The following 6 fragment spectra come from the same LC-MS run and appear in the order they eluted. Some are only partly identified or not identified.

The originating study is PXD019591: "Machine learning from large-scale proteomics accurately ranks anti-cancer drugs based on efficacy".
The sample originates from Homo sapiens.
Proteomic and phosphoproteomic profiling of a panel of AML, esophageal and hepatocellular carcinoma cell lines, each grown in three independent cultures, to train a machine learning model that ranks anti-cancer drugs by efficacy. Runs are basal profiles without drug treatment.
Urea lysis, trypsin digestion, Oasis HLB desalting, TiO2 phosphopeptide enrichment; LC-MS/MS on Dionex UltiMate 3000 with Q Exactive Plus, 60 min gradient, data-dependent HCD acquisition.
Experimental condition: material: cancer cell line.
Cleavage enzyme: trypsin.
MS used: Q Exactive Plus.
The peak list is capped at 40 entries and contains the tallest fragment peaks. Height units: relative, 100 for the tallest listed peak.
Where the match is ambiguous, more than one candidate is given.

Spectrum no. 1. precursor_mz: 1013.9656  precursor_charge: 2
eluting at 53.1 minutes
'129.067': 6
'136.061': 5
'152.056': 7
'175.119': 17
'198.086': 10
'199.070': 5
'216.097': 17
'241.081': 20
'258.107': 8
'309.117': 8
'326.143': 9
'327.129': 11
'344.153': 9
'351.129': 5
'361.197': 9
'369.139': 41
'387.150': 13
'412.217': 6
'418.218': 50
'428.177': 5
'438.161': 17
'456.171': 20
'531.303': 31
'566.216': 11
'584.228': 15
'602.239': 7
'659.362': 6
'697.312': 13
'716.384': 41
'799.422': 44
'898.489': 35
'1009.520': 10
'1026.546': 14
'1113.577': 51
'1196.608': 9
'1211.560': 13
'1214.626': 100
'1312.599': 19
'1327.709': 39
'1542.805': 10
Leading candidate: EEQSQITSQVT[Phospho]GQIGWR - 99%
Mass error: +0.5 ppm
Explained intensity: 86%
Species: Homo sapiens
Observed mass: 2025.917 Da
Order not shown by the fragments: E1-Q3, S4-Q5, S8-T11
Assigned peaks:
175.119 → y1
198.086 → int. QS-H2O
216.097 → int. QS
241.081 → b2-H2O
258.107 → int. EQ
326.143 → int. QSQ-H2O
344.153 → int. QSQ
361.197 → y2
369.139 → b3-H2O
387.150 → b3
418.218 → y3
456.171 → b4-H2O
531.303 → y4
584.228 → b5-H2O
602.239 → b5
659.362 → y5
697.312 → b6-H2O
716.384 → y6
799.422 → y7-H3PO4
898.489 → y8-H3PO4
1026.546 → y9-H3PO4
1113.577 → y10-H3PO4
1211.560 → y10
1214.626 → y11-H3PO4
1312.599 → y11
1327.709 → y12-H3PO4
1542.805 → y14-H3PO4

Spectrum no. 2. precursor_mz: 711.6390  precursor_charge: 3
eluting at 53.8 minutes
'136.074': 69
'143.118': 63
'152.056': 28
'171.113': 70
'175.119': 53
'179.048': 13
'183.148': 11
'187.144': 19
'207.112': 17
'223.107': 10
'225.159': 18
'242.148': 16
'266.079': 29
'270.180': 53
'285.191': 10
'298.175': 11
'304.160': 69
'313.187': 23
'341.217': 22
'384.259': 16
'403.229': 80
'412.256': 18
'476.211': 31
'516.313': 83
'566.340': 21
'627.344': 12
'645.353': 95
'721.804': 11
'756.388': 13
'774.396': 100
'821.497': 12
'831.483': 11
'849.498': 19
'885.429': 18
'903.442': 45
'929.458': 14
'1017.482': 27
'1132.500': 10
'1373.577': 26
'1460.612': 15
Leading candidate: GLVAAYSGDS[Phospho]DNEEELVER - 80%; GLVAAYS[Phospho]GDSDNEEELVER - 20%
Same sequence; the site is what is uncertain.
Species: Homo sapiens
Observed mass: 2131.895 Da
Assigned peaks (top candidate):
136.074 → imm. Y
143.118 → a2
171.113 → b2
175.119 → y1
242.148 → int. VAA
270.180 → b3
304.160 → y2
341.217 → b4
384.259 → a5
403.229 → y3
412.256 → b5
516.313 → y4
627.344 → y5-H2O
645.353 → y5
756.388 → y6-H2O
774.396 → y6
885.429 → y7-H2O
903.442 → y7
1017.482 → y8
1132.500 → y9
1373.577 → y12-H3PO4
1460.612 → y13-H3PO4

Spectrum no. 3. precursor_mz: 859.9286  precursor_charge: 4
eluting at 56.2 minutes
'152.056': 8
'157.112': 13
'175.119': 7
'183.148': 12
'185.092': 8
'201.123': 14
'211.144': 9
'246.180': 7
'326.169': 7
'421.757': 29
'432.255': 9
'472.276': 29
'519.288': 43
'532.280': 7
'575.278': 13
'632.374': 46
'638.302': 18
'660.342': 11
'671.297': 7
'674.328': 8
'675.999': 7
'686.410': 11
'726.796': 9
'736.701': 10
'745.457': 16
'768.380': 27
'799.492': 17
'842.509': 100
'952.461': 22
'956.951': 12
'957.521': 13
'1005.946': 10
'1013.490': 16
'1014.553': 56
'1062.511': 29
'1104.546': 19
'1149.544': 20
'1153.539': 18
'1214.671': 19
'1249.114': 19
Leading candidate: SPGC[Carbamidomethyl]RPLPSAGS[Phospho]PTPTTHEIVTVGDPLLSSGLR - 70%; SPGC[Carbamidomethyl]RPLPS[Phospho]AGSPTPTTHEIVTVGDPLLSSGLR - 20%
Same sequence; the site is what is uncertain.
Species: Homo sapiens
Observed mass: 3435.685 Da
Assigned peaks (top candidate):
175.119 → y1
183.148 → int. PL-CO
185.092 → b2
201.123 → int. VT
211.144 → int. PL
326.169 → int. DPL
421.757 → y8++
432.255 → y4
519.288 → y5
575.278 → b12-H3PO4++
632.374 → y6
674.328 → b14-H3PO4++
745.457 → y7
768.380 → b7
842.509 → y8
952.461 → b9
956.951 → b19-H3PO4++
1005.946 → b19++
1013.490 → b20-H3PO4++
1014.553 → y10
1062.511 → b11-H2O
1149.544 → b12-H3PO4
1153.539 → b22-H2O++
1214.671 → y12
1249.114 → b25-H3PO4++

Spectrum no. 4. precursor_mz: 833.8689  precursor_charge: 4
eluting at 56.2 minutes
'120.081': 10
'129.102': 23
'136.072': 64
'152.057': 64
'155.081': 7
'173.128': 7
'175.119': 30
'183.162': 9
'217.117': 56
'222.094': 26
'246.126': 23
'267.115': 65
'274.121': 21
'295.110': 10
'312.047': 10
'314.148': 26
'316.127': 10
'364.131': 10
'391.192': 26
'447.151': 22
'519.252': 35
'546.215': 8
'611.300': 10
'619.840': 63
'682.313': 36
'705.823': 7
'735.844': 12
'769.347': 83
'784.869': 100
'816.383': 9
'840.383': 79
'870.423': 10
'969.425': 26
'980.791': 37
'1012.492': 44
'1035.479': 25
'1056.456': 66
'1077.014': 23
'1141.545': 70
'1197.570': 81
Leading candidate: MYS[Phospho]FDDVLEEGKRPPTMTVSEASYQSER - 95%
Mass error: +1.5 ppm
Explained intensity: 46%
Species: Homo sapiens
Observed mass: 3331.446 Da
Order not shown by the fragments: M1-Y2, S3-D5, D6-L8, G11-V19, S26-E27
Assigned peaks:
120.081 → imm. F
175.119 → y1
267.115 → a2
295.110 → b2
364.131 → b3-H3PO4
391.192 → y3
519.252 → y4
682.313 → y5
769.347 → y6
840.383 → y7
870.423 → y23+++
969.425 → y8
1012.492 → y18++
1056.456 → y9
1077.014 → y19++
1141.545 → y20++

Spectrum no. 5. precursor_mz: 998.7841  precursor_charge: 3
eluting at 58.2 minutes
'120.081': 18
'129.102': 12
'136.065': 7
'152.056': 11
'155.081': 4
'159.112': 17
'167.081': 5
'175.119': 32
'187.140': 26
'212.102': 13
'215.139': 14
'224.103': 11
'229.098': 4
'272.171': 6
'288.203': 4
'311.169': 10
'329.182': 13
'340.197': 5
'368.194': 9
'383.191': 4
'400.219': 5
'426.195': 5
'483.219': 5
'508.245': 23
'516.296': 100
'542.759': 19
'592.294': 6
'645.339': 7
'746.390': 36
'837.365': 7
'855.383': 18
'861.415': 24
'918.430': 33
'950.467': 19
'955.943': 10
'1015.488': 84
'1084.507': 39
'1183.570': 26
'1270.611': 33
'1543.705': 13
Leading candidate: TLNAEGTDALGPNVDGTSVS[Phospho]PGDTEPMIR - 99%
Mass error: -0.7 ppm
Explained intensity: 81%
Species: Homo sapiens
Observed mass: 2993.330 Da
Order not shown by the fragments: T1-L2, E5-S20, P26-M27
Assigned peaks:
155.081 → int. GP
175.119 → y1
212.102 → int. PN
215.139 → b2
229.098 → int. PM
288.203 → y2
311.169 → b3-H2O
329.182 → b3
368.194 → int. GPNV
383.191 → b4-NH3
400.219 → b4
426.195 → int. PNVD
483.219 → int. PNVDG
508.245 → y9++
516.296 → y4
542.759 → y10-H3PO4++
592.294 → y11-H3PO4++
645.339 → y5
746.390 → y6
855.383 → b9-H2O
861.415 → y7
918.430 → y8
955.943 → y19-H3PO4++
1015.488 → y9
1084.507 → y10-H3PO4
1183.570 → y11-H3PO4
1270.611 → y12-H3PO4
1543.705 → y15-H3PO4

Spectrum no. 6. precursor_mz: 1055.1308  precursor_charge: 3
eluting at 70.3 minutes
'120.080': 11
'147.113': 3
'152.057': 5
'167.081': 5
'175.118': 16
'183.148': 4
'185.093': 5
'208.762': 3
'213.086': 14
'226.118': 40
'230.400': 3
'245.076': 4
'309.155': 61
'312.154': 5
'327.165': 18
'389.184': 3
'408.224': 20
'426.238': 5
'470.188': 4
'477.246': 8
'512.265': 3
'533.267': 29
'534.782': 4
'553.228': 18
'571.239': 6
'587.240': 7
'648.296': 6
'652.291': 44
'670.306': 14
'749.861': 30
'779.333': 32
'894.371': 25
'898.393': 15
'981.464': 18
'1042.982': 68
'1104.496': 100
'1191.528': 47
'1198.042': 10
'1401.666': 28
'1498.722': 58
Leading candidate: DEPQTVPDVPSFGES[Phospho]PPLSPIDMDTQER - 70%; DEPQTVPDVPS[Phospho]FGESPPLSPIDMDTQER - 30%
Same sequence; the site is what is uncertain.
Species: Homo sapiens
Observed mass: 3162.371 Da
Assigned peaks (top candidate):
120.080 → imm. F
167.081 → int. PS-H2O
175.118 → y1
185.093 → int. PS
213.086 → int. PD
226.118 → int. PQ
245.076 → b2
309.155 → int. PQT-H2O
312.154 → int. VPD
327.165 → int. PQT
389.184 → int. PSFG
470.188 → b4
533.267 → y4
553.228 → b5-H2O
571.239 → b5
648.296 → y5
652.291 → b6-H2O
670.306 → b6
749.861 → y13++
779.333 → y6
894.371 → y7
981.464 → b9
1042.982 → y19-H3PO4++
1104.496 → y9
1191.528 → y10
1401.666 → y12
1498.722 → y13